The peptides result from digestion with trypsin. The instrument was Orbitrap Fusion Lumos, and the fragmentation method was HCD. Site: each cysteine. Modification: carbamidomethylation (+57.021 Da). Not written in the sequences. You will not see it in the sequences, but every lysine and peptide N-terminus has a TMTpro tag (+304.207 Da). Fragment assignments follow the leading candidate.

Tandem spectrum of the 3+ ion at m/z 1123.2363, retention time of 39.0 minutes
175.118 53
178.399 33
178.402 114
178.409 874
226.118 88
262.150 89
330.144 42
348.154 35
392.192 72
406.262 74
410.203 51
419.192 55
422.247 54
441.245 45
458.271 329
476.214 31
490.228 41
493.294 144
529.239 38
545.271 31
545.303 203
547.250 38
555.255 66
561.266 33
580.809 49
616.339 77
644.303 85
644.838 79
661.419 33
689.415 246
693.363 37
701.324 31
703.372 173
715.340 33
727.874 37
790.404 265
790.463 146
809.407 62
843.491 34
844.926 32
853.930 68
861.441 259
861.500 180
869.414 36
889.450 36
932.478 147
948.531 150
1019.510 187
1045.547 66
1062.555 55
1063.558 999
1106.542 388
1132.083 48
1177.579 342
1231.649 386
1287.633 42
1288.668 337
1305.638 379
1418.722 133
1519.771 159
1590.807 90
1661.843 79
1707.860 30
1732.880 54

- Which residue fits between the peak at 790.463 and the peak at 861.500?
  Subtraction gives 71.037, which matches the residue mass of alanine (A) (71.037).

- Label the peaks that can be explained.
  175.118 [y1]; 226.118 [int(PAG)]; 262.150 [y2]; 330.144 [int(PSY-H2O)]; 348.154 [int(PSY)]; 406.262 [b1]; 410.203 [int(PAGPS)]; 419.192 [int(PSYA)]; 441.245 [y4-NH3]; 458.271 [y4]; 490.228 [int(PSYAA)]; 493.294 [b2]; 545.303 [y5]; 561.266 [int(PSYAAA)]; 616.339 [y6]; 661.419 [a4]; 689.415 [b4]; 703.372 [y7]; 790.404 [y8]; 790.463 [b5]; 843.491 [b6-H2O]; 861.441 [y9]; 861.500 [b6]; 932.478 [y10]; 948.531 [b7]; 1019.510 [y11]; 1045.547 [b8-H2O]; 1063.558 [b8]; 1106.542 [y12]; 1177.579 [y13]; 1231.649 [b10]; 1287.633 [y14-H2O]; 1288.668 [b11]; 1305.638 [y14]; 1418.722 [y15]; 1519.771 [y16]; 1590.807 [y17]; 1661.843 [y18]; 1732.880 [y19]

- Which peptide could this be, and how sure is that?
  TSPVTASDPAGPSYAAATLQASSAASSASPVSR [secure]

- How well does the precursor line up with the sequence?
  Referenced to the computed m/z of 1123.2361, the error is +0.2 ppm.

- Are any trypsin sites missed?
  Zero.